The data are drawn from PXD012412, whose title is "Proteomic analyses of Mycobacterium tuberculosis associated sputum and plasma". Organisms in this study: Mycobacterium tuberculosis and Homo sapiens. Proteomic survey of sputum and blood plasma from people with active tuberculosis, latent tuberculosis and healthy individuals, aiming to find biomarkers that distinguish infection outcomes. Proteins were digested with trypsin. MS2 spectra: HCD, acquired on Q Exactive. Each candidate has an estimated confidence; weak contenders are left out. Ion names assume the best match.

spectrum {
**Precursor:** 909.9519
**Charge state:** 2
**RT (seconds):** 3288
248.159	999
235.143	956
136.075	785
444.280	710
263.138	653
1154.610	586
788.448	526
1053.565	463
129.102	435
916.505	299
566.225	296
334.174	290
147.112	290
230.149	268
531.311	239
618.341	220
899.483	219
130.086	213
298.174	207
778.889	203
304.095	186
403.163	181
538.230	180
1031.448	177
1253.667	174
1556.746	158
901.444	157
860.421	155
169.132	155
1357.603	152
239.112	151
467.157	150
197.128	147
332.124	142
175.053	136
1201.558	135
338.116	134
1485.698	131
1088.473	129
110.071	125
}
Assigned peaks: 147.112 [y1 +K], 248.159 [y2 +T], 444.280 [y4 +PV], 531.311 [y5 +S], 618.341 [y6 +S], 788.448 [y8 +GL], 916.505 [y9 +Q], 1053.565 [y10 +H], 1154.610 [y11 +T], 1253.667 [y12 +V], 778.889 [y15^2 +ACE], 860.421 [y16^2 +Y], 263.138 [b2 +VY], 334.174 [b3 +A], 566.225 [b5 +CE], 1031.448 [b9], 1088.473 [b10 +G], 1201.558 [b11 +L], 129.102 [y1-H2O], 130.086 [y1-NH3], 230.149 [y2-H2O], 899.483 [y9-NH3], 1357.603 [b13-H2O], 235.143 [a2], 538.230 [a5], 901.444 [p-NH3^2], 169.132 [internal PV-CO], 175.053 [internal AC], 197.128 [internal PV], 239.112 [internal TH], 298.174 [internal PVT], 304.095 [internal ACE], 332.124 [internal CEV], 338.116 [internal YAC], 403.163 [internal ACEV], 467.157 [internal YACE], 110.071 [immonium H], 136.075 [immonium Y]
Rank 1: VYACEVTHQGLSSPVTK (prob. 99%)
PTMs: none | Elemental formula: C79H127N21O26S | Theoretical neutral mass: 1817.8982 Da | Precursor mass error: -4.9 ppm | Backbone bonds with an ion: 14 of 16 | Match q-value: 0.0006 | Neutral mass: 1817.889 Da | Stretches of unproven order: C4-E5, P14-V15